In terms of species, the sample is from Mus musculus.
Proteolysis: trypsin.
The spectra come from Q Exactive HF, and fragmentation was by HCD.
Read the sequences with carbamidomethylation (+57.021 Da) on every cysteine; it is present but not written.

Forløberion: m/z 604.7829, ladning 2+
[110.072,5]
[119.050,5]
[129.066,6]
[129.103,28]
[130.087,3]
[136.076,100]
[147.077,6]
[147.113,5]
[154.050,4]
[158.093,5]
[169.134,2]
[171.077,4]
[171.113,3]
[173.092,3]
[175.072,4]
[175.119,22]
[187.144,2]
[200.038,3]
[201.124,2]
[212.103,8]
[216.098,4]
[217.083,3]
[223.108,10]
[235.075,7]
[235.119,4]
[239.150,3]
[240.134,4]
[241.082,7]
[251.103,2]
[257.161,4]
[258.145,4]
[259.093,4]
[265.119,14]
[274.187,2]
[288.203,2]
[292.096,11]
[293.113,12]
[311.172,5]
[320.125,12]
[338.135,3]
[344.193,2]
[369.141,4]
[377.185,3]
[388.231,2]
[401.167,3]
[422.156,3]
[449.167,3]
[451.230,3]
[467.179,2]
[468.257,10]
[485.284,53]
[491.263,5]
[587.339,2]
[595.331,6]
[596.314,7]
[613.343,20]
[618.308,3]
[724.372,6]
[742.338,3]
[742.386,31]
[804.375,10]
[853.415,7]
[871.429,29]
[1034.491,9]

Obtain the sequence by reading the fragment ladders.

The precursor is at m/z 604.7829, its charge is 2+, and its neutral mass is 1207.551 Da.

y series read C-terminus first; origin at water plus a proton (19.018):
y1 175.119: +156.101 = R
y2 274.187: +99.068 = V
y3 388.231: +114.044 = N
y4 485.284: +97.053 = P
y5 613.343: +128.059 = Q
y6 742.386: +129.043 = E
y7 871.429: +129.043 = E
y8 1034.491: +163.062 = Y
Subtract the last y ion from the whole peptide (MH+): 174.07 = a mass that would fit S + S

b ladder (N-terminus first), start = proton (1.007):
b2 175.072: +174.065 = a mass that would fit S + S
b3 338.135: +163.063 = Y
b4 467.179: +129.044 = E

Sequence with mass gaps: [174.065]YEEQPNVR.

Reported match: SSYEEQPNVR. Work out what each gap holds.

174.065: SS, 174.064 by calculation
The whole peptide comes to 1207.547 Da, against 1207.551 measured.

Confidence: 0.99
Peak identities: {"imm(Y)": 136.076, "a2": 147.077, "y1-NH3": 158.093, "b2": 175.072, "y1": 175.119, "int. PN": 212.103, "int. SY-CO": 223.108, "int. EE-H2O": 241.082, "int. SY": 251.103, "y2-NH3": 257.161, "int. EE": 259.093, "int. YE-CO": 265.119, "y2": 274.187, "int. YE": 293.113, "int. PNV": 311.172, "b3-H2O": 320.125, "b3": 338.135, "y3": 388.231, "int. YEE": 422.156, "b4-H2O": 449.167, "b4": 467.179, "y4-NH3": 468.257, "y4": 485.284, "y5-NH3": 596.314, "y5": 613.343, "y6-H2O": 724.372, "y6": 742.386, "y7-H2O": 853.415, "y7": 871.429, "y8": 1034.491}